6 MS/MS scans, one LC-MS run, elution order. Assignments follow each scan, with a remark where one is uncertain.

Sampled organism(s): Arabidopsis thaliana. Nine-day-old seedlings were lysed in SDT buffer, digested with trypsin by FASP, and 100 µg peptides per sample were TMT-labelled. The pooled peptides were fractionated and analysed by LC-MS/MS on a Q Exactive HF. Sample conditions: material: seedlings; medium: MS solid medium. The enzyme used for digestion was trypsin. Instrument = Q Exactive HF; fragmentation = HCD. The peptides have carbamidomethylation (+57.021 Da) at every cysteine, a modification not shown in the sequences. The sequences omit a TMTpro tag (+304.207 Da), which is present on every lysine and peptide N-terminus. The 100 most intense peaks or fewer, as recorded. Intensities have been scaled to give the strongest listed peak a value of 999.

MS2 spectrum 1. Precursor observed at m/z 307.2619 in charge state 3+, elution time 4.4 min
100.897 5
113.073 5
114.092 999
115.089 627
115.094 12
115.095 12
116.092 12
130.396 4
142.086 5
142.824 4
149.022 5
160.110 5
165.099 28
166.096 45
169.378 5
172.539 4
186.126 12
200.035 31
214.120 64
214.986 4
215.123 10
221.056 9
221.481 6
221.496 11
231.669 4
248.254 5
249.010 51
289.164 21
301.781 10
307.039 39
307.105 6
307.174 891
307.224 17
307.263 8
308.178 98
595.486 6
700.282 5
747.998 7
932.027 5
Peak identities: -
Match: none found

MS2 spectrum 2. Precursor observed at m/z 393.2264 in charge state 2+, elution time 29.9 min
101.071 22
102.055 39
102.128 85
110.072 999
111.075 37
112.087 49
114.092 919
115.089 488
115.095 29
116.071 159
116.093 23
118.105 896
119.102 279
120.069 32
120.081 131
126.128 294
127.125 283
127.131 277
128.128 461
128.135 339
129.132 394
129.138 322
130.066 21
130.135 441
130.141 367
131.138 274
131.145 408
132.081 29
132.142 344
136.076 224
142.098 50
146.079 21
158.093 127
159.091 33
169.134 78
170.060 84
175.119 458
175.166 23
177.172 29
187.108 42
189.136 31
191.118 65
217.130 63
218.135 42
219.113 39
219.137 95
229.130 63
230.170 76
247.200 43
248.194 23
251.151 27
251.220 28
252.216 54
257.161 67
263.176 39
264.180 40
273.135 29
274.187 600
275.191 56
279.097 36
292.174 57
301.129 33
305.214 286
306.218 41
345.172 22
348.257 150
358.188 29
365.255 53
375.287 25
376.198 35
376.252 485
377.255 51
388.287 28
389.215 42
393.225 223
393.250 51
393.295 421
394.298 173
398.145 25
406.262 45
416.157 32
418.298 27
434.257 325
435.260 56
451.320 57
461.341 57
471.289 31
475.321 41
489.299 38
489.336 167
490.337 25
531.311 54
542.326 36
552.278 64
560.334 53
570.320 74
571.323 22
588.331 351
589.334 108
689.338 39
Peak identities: -
Match: no peptide assigned

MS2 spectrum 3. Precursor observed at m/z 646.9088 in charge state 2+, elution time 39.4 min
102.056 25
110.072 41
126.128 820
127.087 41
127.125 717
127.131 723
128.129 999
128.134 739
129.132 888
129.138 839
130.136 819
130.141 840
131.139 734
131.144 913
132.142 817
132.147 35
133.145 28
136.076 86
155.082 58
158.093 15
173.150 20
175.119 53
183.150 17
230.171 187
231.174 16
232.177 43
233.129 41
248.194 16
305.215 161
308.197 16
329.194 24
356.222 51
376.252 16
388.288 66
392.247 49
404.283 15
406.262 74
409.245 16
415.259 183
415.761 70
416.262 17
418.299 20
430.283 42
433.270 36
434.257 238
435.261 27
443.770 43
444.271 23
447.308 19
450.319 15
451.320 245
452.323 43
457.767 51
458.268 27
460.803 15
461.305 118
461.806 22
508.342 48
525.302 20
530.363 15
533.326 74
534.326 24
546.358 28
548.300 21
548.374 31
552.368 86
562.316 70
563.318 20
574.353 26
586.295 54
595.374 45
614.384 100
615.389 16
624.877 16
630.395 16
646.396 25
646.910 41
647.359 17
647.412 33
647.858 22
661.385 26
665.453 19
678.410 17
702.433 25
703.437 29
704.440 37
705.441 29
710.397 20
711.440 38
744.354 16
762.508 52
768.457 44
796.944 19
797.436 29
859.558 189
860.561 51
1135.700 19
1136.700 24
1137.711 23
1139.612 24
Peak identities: -
Match: no peptide assigned

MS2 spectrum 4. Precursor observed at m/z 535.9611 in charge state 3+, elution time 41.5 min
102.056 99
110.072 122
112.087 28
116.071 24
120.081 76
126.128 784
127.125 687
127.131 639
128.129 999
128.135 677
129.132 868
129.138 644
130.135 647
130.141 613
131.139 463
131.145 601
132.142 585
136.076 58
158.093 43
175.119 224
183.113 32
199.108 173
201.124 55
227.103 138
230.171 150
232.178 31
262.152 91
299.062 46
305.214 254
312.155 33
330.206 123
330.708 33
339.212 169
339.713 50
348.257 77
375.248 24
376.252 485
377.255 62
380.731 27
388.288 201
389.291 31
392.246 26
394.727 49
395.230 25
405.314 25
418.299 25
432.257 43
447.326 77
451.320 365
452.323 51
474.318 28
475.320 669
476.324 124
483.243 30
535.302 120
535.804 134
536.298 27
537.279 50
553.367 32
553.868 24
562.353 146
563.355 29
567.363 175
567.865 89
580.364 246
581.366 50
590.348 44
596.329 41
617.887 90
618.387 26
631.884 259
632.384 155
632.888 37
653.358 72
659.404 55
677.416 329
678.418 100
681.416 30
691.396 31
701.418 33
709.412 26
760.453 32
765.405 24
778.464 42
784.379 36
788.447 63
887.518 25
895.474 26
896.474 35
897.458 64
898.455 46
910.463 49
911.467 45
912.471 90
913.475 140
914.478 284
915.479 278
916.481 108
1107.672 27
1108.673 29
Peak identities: 175.119: y1 +R; 483.243: y4 +NHG; 596.329: y5 +I; 709.412: y6 +I; 784.379: b5; 897.458: b6 +I; 158.093: y1-NH3; 110.072: imm. H; 112.087: imm. R-NH3; 136.076: imm. Y; 305.214: tag ion; 126.128: reporter; 127.125: reporter; 127.131: reporter; 128.129: reporter; 128.135: reporter; 129.132: reporter; 129.138: reporter; 130.135: reporter; 130.141: reporter; 131.139: reporter; 131.145: reporter; 132.142: reporter; 898.455: b6 iso1
Match: YGDGSIIINHGR
Match probability: 70%
Other possibilities: anything else - 30%

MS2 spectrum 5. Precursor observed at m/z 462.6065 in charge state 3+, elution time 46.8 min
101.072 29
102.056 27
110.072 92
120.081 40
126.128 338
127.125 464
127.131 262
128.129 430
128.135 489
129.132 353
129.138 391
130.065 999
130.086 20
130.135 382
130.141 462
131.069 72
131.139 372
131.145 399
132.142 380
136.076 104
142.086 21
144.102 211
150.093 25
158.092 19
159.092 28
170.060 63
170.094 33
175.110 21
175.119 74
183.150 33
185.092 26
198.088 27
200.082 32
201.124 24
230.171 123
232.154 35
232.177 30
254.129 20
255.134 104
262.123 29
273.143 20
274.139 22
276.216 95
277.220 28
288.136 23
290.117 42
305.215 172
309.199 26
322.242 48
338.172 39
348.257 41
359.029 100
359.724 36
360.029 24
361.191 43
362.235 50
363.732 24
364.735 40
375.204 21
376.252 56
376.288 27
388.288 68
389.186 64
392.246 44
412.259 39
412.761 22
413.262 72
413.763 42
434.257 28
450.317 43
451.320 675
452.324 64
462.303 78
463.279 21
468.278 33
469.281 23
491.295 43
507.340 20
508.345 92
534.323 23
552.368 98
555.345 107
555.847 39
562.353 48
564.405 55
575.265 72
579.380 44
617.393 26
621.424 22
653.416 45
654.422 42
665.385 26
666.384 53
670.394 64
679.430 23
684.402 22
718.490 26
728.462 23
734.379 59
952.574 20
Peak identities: 451.320: y1 +K; 552.368: y2 +T; 952.574: y6; 434.257: b1 +E; 468.278: y6-NH3^2+; 102.056: imm. E; 305.215: tag ion; 126.128: reporter; 127.125: reporter; 127.131: reporter; 128.129: reporter; 128.135: reporter; 129.132: reporter; 129.138: reporter; 130.135: reporter; 130.141: reporter; 131.139: reporter; 131.145: reporter; 132.142: reporter; 452.324: y1 iso1
Match: ELEASTK
Match probability: 45%
Other possibilities: anything else - 55%

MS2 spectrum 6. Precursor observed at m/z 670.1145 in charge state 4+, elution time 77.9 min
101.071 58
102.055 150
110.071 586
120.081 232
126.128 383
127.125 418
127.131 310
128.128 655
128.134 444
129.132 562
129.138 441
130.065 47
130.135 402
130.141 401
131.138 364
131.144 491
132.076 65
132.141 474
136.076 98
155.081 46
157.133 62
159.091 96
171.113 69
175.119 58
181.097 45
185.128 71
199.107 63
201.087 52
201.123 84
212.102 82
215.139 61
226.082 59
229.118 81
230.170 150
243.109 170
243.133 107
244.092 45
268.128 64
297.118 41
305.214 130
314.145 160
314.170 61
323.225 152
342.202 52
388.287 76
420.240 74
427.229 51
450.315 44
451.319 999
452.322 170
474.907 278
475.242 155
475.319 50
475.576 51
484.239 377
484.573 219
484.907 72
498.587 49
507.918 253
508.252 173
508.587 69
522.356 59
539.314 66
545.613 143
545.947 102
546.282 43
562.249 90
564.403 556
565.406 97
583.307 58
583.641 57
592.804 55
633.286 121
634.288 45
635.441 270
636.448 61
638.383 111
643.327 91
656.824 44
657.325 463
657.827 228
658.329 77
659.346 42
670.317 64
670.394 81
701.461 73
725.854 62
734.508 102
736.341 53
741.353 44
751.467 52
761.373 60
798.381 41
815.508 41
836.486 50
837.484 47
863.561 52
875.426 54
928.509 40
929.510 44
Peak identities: -
Match: no confident match